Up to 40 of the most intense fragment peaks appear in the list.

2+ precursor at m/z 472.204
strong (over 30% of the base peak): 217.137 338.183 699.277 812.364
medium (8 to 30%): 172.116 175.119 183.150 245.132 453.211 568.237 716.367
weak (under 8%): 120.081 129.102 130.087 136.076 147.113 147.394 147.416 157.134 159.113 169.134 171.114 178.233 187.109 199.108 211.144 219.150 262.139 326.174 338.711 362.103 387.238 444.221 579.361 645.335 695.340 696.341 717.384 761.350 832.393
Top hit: MLMDDYR
Assignment confidence: very high, 99%
Molecular formula: C39H62N10O13S2
Calculated mass: 942.3939 Da
Backbone bonds with an ion: 6 of 6
Measured neutral mass: 942.393 Da
Peak labels:
m/z 699.277: y5
m/z 217.137: a2
m/z 338.183: y2
m/z 812.364: y6
m/z 568.237: y4
m/z 245.132: b2
m/z 453.211: y3
m/z 175.119: y1
m/z 362.103: internal MDD
m/z 136.076: Imm-Y

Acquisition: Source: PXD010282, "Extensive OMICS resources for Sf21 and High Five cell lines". Species in the dataset: Spodoptera frugiperda and Trichoplusia ni. Conditions of this sample: strain: High Five; material: cells; extract: tryptic peptides, high pH reversed-phase prefractionated; method: MaxQuant Andromeda peak list, HCD FTMS. Digestion enzyme: trypsin. Multiply charged fragments may be listed at their singly charged m/z, since the data were charge-deconvoluted.